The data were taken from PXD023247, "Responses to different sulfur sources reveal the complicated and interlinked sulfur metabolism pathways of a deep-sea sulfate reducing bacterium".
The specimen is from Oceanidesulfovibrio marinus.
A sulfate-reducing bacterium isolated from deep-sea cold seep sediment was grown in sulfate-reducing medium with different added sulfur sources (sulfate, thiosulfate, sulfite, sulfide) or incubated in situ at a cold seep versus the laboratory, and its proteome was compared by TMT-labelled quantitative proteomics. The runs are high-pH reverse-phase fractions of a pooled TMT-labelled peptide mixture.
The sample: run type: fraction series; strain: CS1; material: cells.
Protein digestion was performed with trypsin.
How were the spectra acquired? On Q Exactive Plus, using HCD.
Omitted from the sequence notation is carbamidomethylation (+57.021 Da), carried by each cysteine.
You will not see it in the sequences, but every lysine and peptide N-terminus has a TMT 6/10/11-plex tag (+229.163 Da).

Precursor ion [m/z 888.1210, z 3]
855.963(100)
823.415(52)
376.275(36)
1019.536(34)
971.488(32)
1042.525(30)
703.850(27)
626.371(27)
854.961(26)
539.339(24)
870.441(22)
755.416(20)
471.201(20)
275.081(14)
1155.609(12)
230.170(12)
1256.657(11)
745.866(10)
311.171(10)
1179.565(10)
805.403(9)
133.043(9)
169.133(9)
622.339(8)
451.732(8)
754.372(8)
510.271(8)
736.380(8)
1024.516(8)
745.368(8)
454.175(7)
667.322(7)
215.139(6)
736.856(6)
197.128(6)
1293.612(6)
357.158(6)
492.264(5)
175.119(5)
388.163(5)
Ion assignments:
376.275 y1
539.339 y2
626.371 y3
755.416 y4
870.441 y5
971.488 y6
1042.525 y7
1155.609 y8
1256.657 y9
622.339 b3
736.380 b5
823.415 b6
1019.536 b8
1179.565 b9
1293.612 b10
1024.516 y7-H2O
805.403 b6-H2O
169.133 internal PV-CO
197.128 internal PV
215.139 internal LT
275.081 internal CN
357.158 internal PVC
388.163 internal CNL
471.201 internal PVCN
133.043 immonium C(cam)
230.170 tag ion
Ranked matches:
1. YTQGGSPVCNLTLATDESYK - 99%
Mods: only the fixed ones | Calculated mass: 2661.3362 Da | Share of listed intensity explained: 65% | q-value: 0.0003 | Organism: Oceanidesulfovibrio marinus | Observed mass: 2661.341 Da | Order not fixed by the main ion series: Y1-Q3, P7-V8